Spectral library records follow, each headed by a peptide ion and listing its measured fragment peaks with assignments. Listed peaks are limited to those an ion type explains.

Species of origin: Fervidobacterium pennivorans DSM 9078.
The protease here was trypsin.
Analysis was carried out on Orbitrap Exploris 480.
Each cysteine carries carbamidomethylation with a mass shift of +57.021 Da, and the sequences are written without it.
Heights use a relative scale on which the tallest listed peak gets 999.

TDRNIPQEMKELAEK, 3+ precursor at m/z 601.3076
129.102|999 "y1-18"
130.086|289 "y1-17"
147.113|404 "y1"
258.143|121 "y2-18"
276.155|69 "y2"
349.187|78 "b6^2"
355.161|77 "internal PQE"
460.281|97 "y4"
487.222|210 "b4"
571.311|64 "y5-18"
589.318|127 "y5"
671.824|101 "b11^2"
717.414|169 "y6"
825.417|159 "b7"
848.453|157 "y7"
959.485|104 "y8-18"
977.495|187 "y8"
1085.507|112 "b9"
Match confidence: probable

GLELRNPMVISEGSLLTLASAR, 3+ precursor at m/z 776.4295
143.118|162 "a2"
171.112|194 "b2"
173.128|366 "internal IS-28"
175.119|392 "y1"
199.180|444 "internal LL-28"
201.123|257 "internal IS"
217.081|189 "internal SE"
227.175|183 "internal LL"
274.102|130 "internal SEG"
333.188|253 "y3"
404.224|359 "y4"
456.243|150 "b8^2"
505.777|213 "b9^2"
517.311|292 "y5"
618.358|940 "y6"
683.382|230 "b6"
731.441|999 "y7"
844.526|314 "y8"
911.474|565 "b8"
931.560|266 "y9"
982.548|336 "a9"
988.577|817 "y10"
1010.544|990 "b9"
1117.619|264 "y11"
1123.629|360 "b10"
1186.632|121 "y12-18"
1204.651|626 "y12"
1317.735|196 "y13"
Match confidence: secure